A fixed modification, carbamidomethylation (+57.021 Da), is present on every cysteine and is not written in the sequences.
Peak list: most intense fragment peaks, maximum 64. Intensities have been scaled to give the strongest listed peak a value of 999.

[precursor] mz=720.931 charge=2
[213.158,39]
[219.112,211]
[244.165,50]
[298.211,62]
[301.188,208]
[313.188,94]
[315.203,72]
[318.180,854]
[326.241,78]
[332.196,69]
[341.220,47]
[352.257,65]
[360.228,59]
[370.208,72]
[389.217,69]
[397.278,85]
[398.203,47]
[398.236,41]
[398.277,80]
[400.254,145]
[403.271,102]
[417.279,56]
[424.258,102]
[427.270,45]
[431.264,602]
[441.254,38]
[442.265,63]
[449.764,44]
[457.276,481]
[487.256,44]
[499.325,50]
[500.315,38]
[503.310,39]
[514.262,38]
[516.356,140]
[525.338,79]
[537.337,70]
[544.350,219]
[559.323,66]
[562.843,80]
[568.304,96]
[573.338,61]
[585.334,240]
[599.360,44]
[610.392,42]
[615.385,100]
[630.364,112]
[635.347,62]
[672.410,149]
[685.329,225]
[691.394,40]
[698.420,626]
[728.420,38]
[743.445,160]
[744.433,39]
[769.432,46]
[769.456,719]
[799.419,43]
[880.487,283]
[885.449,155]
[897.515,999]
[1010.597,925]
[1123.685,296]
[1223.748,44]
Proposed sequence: AFVLLQAIQGVGPK (confidence 99%)
Elemental formula: C68H113N17O17
Intensity explained: 76%
Bonds covered: 11 of 13
Species: Caulobacter vibrioides
Measured neutral mass: 1439.847 Da
Residues whose order the peaks leave open: A1-F2, P13-K14
Matched peaks: y9+ 897.515; y10+ 1010.597; b3+ 318.180; y8+ 769.456; y7+ 698.420; b4+ 431.264; y5+ 457.276; y11+ 1123.685; y9-NH3+ 880.487; y6+ 585.334; b5+ 544.350; b2+ 219.112; y3+ 301.188; b7+ 743.445; b6+ 672.410; y4+ 400.254; a5+ 516.356; a4+ 403.271; y6-NH3+ 568.304; int(LQA) 313.188; int(VLL) 326.241; int(AIQG) 370.208; int(FVL) 360.228; y2+ 244.165; int(IQGV) 398.236; int(VL) 213.158

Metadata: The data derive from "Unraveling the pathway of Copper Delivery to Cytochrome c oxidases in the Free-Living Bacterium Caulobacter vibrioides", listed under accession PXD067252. organism=Caulobacter vibrioides NA1000. Sample details: strain: NA1000; material: whole cells. The sample was digested using trypsin. For these measurements the instrument was timsTOF Pro.